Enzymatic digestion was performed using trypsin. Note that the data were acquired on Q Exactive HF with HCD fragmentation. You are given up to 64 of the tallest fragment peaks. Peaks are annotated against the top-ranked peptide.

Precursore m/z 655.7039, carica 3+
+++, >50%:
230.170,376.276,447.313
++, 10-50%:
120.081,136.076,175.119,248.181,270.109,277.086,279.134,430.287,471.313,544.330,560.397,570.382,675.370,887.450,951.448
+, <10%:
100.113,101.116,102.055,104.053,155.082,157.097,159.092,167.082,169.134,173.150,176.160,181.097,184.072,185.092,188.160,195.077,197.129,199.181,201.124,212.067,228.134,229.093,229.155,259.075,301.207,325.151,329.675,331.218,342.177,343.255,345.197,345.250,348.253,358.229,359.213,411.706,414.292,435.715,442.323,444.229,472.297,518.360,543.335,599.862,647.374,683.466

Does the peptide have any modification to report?
Yes, this peptide has a TMT 6/10/11-plex tag on the N-terminus, oxidation on M5 and a TMT 6/10/11-plex tag on K13.

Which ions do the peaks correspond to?
376.276	y1 +K(tmt)
447.313	y2 +A
560.397	y3 +I
331.218	b1 +(tmt)-T
430.287	b2 +V
544.330	b3 +N
675.370	b4 +M
951.448	b6 +M(ox)E
887.450	b6-64
647.374	a4
342.177	INN internal
102.055	E immonium
104.053	M immonium
230.170	cleaved tag

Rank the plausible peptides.
#1 (tmt)-TVNMM(ox)ELINNIAK(tmt), 98%

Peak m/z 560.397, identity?
The peak at m/z 560.397 is the ion y3, which here means the last 3 residues (IAK), charge 1+.

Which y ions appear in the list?
y1, y2 and y3.